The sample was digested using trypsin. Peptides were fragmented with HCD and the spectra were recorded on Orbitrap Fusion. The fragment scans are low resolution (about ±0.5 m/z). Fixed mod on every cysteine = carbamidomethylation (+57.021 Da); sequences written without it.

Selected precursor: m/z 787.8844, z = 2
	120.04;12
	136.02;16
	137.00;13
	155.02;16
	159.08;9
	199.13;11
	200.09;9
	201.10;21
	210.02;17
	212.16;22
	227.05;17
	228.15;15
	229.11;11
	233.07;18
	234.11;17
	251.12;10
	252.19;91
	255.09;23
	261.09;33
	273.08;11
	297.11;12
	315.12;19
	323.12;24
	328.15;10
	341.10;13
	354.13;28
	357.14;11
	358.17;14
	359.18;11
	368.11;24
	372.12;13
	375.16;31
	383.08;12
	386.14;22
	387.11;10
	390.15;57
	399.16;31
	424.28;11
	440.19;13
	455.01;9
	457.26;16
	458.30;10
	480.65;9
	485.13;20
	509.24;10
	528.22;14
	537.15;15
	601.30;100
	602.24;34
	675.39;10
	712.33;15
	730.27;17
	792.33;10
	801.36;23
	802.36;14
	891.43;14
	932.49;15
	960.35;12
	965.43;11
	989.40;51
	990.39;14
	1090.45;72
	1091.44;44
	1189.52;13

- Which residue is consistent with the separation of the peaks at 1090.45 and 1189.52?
  It works out to 99.07, which fits valine (V) (residue mass 99.07).

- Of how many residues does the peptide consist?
  Peptide length = 16 residues.

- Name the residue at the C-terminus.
  K (lysine).

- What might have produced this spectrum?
  GGISAVTGMAEPEYGK[Label:13C(6)15N(2)] 0.99

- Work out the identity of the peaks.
  601.30 (y5), 1090.45 (y10), 989.40 (y9), 1091.44 (y10 isotope), 602.24 (y5 isotope), 375.16 (y3), 368.11 (b5-H2O), 801.36 (y7), 212.16 (y2), 386.14 (b5), 485.13 (b6), 315.12 (b4), 210.02 (b3-H2O), 730.27 (y6), 136.02 (immonium Y), 155.02 (y1), 457.26 (a6), 712.33 (y6-H2O), 932.49 (y8), 990.39 (y9 isotope), 802.36 (y7 isotope), 358.17 (a5 or y3-NH3), 1189.52 (y11), 297.11 (b4-H2O), 357.14 (y3-H2O)

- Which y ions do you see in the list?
  y1, y2, y3, y5, y6, y7, y8, y9, y10 and y11.

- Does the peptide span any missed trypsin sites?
  No missed sites.

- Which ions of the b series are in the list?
  b4, b5 and b6.